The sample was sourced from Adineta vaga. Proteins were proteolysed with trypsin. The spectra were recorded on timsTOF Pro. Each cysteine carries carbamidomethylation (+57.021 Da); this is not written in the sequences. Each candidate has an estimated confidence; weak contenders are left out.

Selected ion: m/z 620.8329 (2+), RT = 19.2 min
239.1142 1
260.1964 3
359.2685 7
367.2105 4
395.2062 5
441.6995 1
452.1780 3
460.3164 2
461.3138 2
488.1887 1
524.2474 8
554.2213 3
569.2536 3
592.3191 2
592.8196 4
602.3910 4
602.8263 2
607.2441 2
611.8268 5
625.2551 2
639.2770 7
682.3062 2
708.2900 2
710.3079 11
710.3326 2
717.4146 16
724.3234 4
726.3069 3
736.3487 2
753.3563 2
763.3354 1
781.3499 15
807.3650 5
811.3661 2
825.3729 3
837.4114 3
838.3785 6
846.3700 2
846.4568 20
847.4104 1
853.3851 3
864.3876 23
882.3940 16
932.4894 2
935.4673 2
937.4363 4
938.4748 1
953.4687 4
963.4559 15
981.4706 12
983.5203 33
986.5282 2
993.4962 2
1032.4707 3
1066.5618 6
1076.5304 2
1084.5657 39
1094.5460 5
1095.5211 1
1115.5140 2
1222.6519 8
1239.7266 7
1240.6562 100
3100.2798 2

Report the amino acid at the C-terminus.
Lysine, i.e. K.

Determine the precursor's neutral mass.
The value is 1239.651 Da, the product of (m/z − 1.00728) and 2.

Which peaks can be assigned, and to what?
239.1142,int TH
260.1964,y2
359.2685,y3
367.2105,a4
395.2062,b4
441.6995,b9++
460.3164,y4
524.2474,b5
592.3191,y11++
602.3910,y6
611.8268,precursor-H2O++
639.2770,b6
710.3079,b7
717.4146,y7
753.3563,a8
763.3354,b8-H2O
781.3499,b8
846.4568,y8
864.3876,b9-H2O
882.3940,b9
953.4687,a10
963.4559,b10-H2O
981.4706,b10
983.5203,y9
1066.5618,y10-H2O
1076.5304,b11-H2O
1084.5657,y10
1094.5460,b11
1240.6562,precursor

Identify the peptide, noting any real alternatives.
GVTHEDAATVLK
Confidence: firm

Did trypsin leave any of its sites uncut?
Missed cleavages: none.